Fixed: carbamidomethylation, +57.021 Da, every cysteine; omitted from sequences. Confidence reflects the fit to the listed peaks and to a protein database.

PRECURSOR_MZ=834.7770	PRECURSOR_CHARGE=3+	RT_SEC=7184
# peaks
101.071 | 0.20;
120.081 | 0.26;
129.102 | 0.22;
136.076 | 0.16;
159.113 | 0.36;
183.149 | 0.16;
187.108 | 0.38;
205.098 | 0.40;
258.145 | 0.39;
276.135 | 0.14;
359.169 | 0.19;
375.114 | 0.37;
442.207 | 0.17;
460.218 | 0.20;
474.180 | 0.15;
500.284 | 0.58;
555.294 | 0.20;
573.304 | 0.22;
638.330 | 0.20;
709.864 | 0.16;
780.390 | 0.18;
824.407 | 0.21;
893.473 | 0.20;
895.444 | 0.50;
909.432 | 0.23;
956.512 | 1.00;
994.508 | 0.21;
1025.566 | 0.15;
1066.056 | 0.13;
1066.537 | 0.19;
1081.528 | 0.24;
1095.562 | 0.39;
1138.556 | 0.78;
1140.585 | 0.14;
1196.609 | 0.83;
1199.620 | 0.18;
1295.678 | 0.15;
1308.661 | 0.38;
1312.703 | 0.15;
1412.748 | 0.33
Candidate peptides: {"FGATTIPFNGALIDLDKLDPQAGK": "high"}
Modified residues: none; Formula: C114H180N28O35; Calculated mass: 2501.3166 Da; Share of listed intensity explained: 40%; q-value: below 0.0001; From protein: Transmembrane protein (RL2590, Q1MG45); Position in protein: 376-399; Protein's organism: Rhizobium johnstonii; Observed mass: 2501.309 Da; Stretches of unproven order: F1-G2, T4-I6, P7-L12, D14-D19, P20-K24
Ion assignments: imm(Q) at 101.07; imm(F) at 120.08; y1-18 at 129.10; y2-17 at 187.11; b2 at 205.10; y3-17 at 258.15; b3 at 276.14; b4-18 at 359.17; b5-18 at 460.22; y5 at 500.28; b6-18 at 573.30; y18^2 at 956.51; y11 at 1199.62; y12-17 at 1295.68; y12 at 1312.70
Apparently also in the isolation window: SDGDVTTVAWWSAFK [z=2] - b4 at 375.11; b5 at 474.18; y5 at 638.33; y6 at 824.41; y7 at 895.44; y9 at 1095.56; y10 at 1196.61

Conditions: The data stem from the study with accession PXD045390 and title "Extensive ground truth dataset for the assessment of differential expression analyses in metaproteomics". FASP (pure cultures, matrix 1) or S-Trap (matrices 2, 3) lysis and tryptic digestion, C18 desalting; peptides mixed at defined ratios; 1 µg on 75 cm C18 nanoLC, 140 min gradient, Orbitrap Exploris 480 DDA top15. Peptides were generated by digestion with trypsin. For these measurements the instrument was Orbitrap Exploris 480 and fragmentation was done by HCD.